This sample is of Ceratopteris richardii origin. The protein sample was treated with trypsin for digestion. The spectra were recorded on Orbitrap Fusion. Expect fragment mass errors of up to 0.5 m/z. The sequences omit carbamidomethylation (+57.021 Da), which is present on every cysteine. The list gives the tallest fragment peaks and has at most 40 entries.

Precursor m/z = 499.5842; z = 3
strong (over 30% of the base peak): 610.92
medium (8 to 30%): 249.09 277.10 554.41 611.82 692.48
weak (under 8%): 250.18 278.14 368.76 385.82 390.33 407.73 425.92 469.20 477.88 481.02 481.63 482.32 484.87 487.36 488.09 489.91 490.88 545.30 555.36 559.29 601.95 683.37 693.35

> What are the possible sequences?
LYIEQYQSHTSK
Match probability: 99%

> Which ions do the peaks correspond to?
489.91 = y8^2+; 554.41 = y9^2+; 610.92 = y10^2+; 692.48 = y11^2+; 277.10 = b2; 545.30 = y9-H2O^2+; 601.95 = y10-H2O^2+; 249.09 = a2

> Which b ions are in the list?
b2.

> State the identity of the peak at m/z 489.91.
m/z 489.91 corresponds to y8^2+, i.e. the last 8 residues (QYQSHTSK), charge 2+.